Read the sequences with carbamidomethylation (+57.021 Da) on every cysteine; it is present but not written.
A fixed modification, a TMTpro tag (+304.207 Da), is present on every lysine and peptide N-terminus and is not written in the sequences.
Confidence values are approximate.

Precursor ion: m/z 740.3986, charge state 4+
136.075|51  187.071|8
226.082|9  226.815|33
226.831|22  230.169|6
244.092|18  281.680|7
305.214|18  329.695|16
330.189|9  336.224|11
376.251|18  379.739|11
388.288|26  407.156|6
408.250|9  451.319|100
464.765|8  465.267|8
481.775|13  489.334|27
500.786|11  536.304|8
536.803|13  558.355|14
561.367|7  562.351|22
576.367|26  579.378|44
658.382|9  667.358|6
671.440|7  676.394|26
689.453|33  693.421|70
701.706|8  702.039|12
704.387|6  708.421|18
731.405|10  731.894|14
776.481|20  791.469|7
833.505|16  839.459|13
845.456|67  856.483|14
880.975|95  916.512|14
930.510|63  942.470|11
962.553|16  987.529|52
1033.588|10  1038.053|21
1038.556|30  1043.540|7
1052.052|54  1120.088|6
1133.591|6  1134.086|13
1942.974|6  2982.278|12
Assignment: AISLSGEAQSGRIDAVNEYNQK 0.99
Mods: only the fixed ones | Calculated monoisotopic mass: 2957.5704 Da | Cleavages seen: 17 of 21 | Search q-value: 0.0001
What each peak is:
451.319: y1
579.378: y2
693.421: y3
856.483: y4
376.251: b1
489.334: b2
576.367: b3
689.453: b4
776.481: b5
833.505: b6
962.553: b7
1033.588: b8
731.405: b12^2
845.456: b14^2
880.975: b15^2
930.510: b16^2
987.529: b17^2
1052.052: b18^2
1133.591: b19^2
561.367: y2-18
562.351: y2-17
281.680: y2-17^2
676.394: y3-17
839.459: y4-17
558.355: b3-18
671.440: b4-18
1043.540: b18-17^2
187.071: int(GE)
226.082: int(NE-18)
244.092: int(NE)
407.156: int(NEY)
136.075: imm Y
305.214: intact tag
1134.086: b19^2 13C

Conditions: The protein sample was treated with trypsin for digestion. The instrument was Orbitrap Fusion Lumos.